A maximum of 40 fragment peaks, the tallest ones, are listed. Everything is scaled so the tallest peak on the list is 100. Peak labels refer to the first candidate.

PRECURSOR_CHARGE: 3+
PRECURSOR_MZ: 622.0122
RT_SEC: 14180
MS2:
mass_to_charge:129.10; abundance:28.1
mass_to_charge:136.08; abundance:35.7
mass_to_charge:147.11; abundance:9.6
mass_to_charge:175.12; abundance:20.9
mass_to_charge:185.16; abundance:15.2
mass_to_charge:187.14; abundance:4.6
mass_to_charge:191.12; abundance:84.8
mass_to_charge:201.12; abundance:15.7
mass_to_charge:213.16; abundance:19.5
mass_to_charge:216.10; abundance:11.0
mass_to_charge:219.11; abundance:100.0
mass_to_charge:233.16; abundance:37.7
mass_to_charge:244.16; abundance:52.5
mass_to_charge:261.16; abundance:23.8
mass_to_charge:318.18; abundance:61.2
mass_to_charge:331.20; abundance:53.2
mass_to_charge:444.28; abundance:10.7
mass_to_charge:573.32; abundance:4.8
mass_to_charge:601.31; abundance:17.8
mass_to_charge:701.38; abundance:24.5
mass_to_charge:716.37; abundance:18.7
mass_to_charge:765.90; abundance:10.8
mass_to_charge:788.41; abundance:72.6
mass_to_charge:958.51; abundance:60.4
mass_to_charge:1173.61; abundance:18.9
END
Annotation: 147.11 = y1; 244.16 = y2; 331.20 = y3; 444.28 = y4; 573.32 = y5; 701.38 = y6; 788.41 = y7; 958.51 = y9; 1173.61 = y11; 219.11 = b2; 318.18 = b3; 129.10 = y1-H2O; 191.12 = a2; 185.16 = VL-CO internal; 201.12 = LS internal; 213.16 = VL internal; 216.10 = SQ internal; 233.16 = LF-CO internal; 261.16 = LF internal
Sequence: AFVLFLSQGLSQELSPK (99%)
Mods: none; Molecular formula: C87H138N20O25; Mass error: +0.3 ppm; Share of listed intensity explained: 87%; Bonds covered: 11 of 16; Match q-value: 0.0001; Neutral mass: 1863.015 Da; Stretches of unproven order: A1-F2, L4-L6, S7-Q8, G9-L10

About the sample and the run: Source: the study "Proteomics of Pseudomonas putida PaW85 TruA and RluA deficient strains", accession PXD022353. Sample origin: Pseudomonas putida KT2440. The sample: strain: PaW85 (KT2440 isogenic); material: whole cells; genotype: truA deletion; medium: M9 glucose + casamino acids; time: mid-log phase. Digestion protease: trypsin. The instrument in this experiment was LTQ Orbitrap XL.